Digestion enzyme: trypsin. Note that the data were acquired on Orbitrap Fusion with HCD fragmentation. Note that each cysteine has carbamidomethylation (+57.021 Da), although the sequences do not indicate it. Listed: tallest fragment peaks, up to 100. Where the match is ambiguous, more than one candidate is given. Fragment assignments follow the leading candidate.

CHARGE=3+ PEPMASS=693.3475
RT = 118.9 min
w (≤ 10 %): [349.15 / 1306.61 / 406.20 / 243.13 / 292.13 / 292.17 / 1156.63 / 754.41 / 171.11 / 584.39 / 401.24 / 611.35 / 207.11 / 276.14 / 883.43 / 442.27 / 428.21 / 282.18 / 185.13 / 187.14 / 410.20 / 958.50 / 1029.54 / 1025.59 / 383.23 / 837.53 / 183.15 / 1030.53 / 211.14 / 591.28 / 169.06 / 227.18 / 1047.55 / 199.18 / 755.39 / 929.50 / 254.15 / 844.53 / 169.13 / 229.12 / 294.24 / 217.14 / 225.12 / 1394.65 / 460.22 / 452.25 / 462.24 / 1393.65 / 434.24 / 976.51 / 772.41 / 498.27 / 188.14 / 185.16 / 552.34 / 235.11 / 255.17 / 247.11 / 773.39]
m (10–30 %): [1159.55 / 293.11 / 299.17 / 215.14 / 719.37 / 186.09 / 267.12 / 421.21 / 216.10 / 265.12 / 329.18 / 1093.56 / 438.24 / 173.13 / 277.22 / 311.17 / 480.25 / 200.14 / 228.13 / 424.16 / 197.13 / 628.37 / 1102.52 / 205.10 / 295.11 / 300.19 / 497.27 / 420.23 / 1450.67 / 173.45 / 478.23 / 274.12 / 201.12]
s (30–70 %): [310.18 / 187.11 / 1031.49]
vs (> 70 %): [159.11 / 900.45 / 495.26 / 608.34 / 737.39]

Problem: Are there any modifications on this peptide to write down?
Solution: No, none to report.

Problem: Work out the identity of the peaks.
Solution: {"159.11": "a2", "171.11": "internal LG", "186.09": "internal GQ", "187.11": "b2", "187.14": "internal LT-CO", "197.13": "internal LT-H2O", "200.14": "internal NL-CO", "205.10": "internal FG", "207.11": "internal SF-CO", "215.14": "internal LT", "216.10": "internal TN", "225.12": "internal EL-H2O", "228.13": "internal NL", "235.11": "internal SF", "243.13": "internal EL", "265.12": "internal YE-CO", "267.12": "internal MY-CO", "276.14": "internal FGA", "282.18": "b3-H2O", "292.13": "internal QY", "292.17": "y2-H2O", "293.11": "internal YE", "295.11": "internal MY", "299.17": "internal LGQ", "300.19": "b3", "310.18": "y2", "311.17": "internal LTN-H2O", "329.18": "internal LTN", "349.15": "internal GQY", "383.23": "b4-H2O", "401.24": "b4", "406.20": "internal YEL", "420.23": "y3-H2O", "421.21": "y3-NH3", "424.16": "internal MYE", "428.21": "internal ELGQ", "438.24": "y3", "442.27": "internal LTNL", "462.24": "internal LGQY", "478.23": "y4-NH3", "495.26": "y4", "497.27": "b5-H2O", "608.34": "y5", "611.35": "b6-NH3", "628.37": "b6", "719.37": "y6-H2O", "737.39": "y6", "754.41": "b8-H2O", "755.39": "b8-NH3", "883.43": "y7-NH3", "900.45": "y7", "958.50": "b10-H2O", "976.51": "b10", "1029.54": "b11-H2O", "1030.53": "b11-NH3", "1031.49": "y8", "1047.55": "b11", "1102.52": "y9", "1159.55": "y10", "1306.61": "y11", "1393.65": "y12", "1394.65": "y12+i", "1450.67": "y13"}

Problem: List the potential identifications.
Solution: SVLTNLGSFGAMYELGQYK
Confidence in the match: very strong

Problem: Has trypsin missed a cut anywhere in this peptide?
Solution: No missed sites.

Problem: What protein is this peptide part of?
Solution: Phosphoribosylformylglycinamidine cyclo-ligase (purM, Q8REV3), residues 33 to 51.

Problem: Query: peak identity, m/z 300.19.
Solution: The peak at m/z 300.19 is assigned to b3, which represents the first 3 residues (SVL), charge 1+.